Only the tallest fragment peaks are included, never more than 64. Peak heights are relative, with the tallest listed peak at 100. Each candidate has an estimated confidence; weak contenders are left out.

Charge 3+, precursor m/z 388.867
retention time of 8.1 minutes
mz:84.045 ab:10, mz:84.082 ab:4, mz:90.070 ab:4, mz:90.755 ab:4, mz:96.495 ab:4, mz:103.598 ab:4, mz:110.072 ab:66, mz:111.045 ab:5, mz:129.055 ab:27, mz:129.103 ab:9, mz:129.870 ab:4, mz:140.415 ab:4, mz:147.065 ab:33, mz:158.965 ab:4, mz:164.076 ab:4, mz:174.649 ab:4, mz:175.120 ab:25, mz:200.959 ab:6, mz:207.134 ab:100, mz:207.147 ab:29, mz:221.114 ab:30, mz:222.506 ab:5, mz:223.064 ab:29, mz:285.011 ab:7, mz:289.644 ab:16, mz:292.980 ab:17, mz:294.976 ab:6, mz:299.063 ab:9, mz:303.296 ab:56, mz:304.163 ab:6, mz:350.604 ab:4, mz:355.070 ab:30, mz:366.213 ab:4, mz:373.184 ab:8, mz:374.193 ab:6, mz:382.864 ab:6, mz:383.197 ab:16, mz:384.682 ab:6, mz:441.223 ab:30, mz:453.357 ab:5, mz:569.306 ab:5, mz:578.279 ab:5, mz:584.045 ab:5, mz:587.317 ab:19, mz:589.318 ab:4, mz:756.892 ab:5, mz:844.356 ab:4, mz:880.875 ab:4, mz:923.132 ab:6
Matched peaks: 84.045 (imm E-H2O) | 110.072 (imm H) | 175.120 (y1) | 221.114 (y3²⁺) | 289.644 (y4²⁺) | 304.163 (y2) | 373.184 (b3) | 382.864 (parent-H2O³⁺) | 383.197 (parent-NH3³⁺) | 441.223 (y3) | 569.306 (b5-H2O) | 578.279 (y4) | 587.317 (b5)
Matches: {"RSELTHHER": 0.99}
Modified residues: none | Elemental formula: C47H77N19O16 | Cleavages seen: 5 of 8 | Protein: Zinc finger protein 568 (Znf568, E9PYI1) | Residues: 599-607 | Taxon: Mus musculus | Neutral mass: 1163.579 Da

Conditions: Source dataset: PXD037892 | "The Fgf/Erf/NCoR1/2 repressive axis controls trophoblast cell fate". The sample derives from Mus musculus. The protease here was trypsin. Fragmentation by HCD.